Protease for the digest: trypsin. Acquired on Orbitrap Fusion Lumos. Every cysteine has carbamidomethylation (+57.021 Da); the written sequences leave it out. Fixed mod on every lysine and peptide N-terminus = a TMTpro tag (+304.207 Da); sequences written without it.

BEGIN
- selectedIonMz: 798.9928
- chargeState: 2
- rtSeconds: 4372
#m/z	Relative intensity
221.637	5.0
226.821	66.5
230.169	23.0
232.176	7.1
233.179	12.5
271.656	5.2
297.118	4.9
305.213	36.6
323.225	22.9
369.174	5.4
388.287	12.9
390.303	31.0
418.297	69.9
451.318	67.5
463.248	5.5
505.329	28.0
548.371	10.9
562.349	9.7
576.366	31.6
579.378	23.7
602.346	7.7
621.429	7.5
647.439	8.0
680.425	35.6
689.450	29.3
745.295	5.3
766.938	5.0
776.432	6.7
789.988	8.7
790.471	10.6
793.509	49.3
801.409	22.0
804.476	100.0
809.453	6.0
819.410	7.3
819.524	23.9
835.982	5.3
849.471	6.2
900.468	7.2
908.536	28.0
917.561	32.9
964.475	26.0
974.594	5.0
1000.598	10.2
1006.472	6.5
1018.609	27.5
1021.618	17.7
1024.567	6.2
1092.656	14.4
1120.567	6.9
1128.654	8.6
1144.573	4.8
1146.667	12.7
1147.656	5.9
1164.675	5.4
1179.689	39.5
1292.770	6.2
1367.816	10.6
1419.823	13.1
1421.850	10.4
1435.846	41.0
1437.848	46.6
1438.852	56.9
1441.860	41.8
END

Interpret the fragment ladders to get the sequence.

Precursor at m/z 798.9928 and 2+, hence neutral mass 1595.971 Da.

y ladder (C-terminus first), start = water + proton (19.018):
y1 451.318: +432.300 = K(+304.21)
y2 579.378: +128.060 = Q
y3 680.425: +101.047 = T
y4 793.509: +113.084 = L/I
y5 908.536: +115.027 = D
y6 1021.618: +113.082 = L/I
y7 1092.656: +71.038 = A
y8 1179.689: +87.033 = S
Remaining mass between the last y ion and MH+: 417.29 = L/I with the terminal +304.21

We read the b series from the N-terminus, starting from a proton (1.007):
b1 418.297: +417.290 = L/I with the terminal +304.21
b2 505.329: +87.032 = S
b3 576.366: +71.037 = A
b4 689.450: +113.084 = L/I
b5 804.476: +115.026 = D
b6 917.561: +113.085 = L/I
b7 1018.609: +101.048 = T
b8 1146.667: +128.058 = Q
Gap from the last b ion to MH+ - H2O: 432.30 = K(+304.21)

The peptide matched here is ISALDLTQK; its mass is calculated as 1595.974 Da. These steps cannot tell L from I.

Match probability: 99%
Marked peaks: 451.318 y1 +K, 579.378 y2 +Q, 680.425 y3 +T, 793.509 y4 +L, 908.536 y5 +D, 1021.618 y6 +L, 1092.656 y7 +A, 1179.689 y8 +S, 418.297 b1 +I, 505.329 b2 +S, 576.366 b3 +A, 689.450 b4 +L, 804.476 b5 +D, 917.561 b6 +L, 1018.609 b7 +T, 1146.667 b8 +Q, 562.349 y2-NH3, 1000.598 b7-H2O, 1128.654 b8-H2O, 390.303 a1, 548.371 a3, 789.988 precursor-H2O²⁺, 305.213 cleaved tag